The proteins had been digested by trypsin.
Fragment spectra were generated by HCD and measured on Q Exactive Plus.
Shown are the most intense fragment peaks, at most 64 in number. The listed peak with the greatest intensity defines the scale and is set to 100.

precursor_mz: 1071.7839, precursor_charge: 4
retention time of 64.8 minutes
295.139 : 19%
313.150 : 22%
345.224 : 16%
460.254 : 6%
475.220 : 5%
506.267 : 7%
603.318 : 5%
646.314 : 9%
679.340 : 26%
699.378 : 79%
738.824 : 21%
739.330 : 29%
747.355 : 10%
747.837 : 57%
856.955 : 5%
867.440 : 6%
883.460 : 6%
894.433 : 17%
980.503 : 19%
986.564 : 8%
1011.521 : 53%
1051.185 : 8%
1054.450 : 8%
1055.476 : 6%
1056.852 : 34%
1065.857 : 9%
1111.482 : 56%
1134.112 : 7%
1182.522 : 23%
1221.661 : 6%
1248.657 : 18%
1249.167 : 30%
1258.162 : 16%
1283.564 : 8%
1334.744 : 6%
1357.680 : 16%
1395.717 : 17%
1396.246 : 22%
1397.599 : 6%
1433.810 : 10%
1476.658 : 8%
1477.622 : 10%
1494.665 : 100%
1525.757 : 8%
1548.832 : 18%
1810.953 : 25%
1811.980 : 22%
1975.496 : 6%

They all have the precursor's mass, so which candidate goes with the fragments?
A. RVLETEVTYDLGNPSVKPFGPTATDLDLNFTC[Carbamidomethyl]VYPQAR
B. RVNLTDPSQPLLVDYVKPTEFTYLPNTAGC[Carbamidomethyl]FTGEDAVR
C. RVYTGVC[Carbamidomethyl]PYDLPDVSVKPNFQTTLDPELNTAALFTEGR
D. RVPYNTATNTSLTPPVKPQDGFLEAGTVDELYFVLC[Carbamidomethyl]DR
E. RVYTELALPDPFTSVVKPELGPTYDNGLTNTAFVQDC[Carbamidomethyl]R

B. The number of matched b and y ions is 0 for A, 22 for B, 0 for C, 1 for D and 1 for E.

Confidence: 99%
Matched peaks: 295.139 int PSQ-H2O, 313.150 int PSQ, 345.224 y(3), 460.254 y(4), 475.220 int PTEF, 506.267 b(9)++, 646.314 y(6), 699.378 b(6), 738.824 y(14)-H2O++, 739.330 y(14)-NH3++, 747.355 y(7), 747.837 y(14)++, 883.460 b(8), 894.433 y(8), 1011.521 b(9), 1054.450 y(9), 1111.482 y(10), 1182.522 y(11), 1221.661 b(11), 1248.657 b(22)-H2O++, 1249.167 b(22)-NH3++, 1283.564 y(12), 1334.744 b(12), 1395.717 b(24)++, 1397.599 y(13), 1433.810 b(13), 1476.658 y(14)-H2O, 1477.622 y(14)-NH3, 1494.665 y(14), 1548.832 b(14), 1810.953 b(16)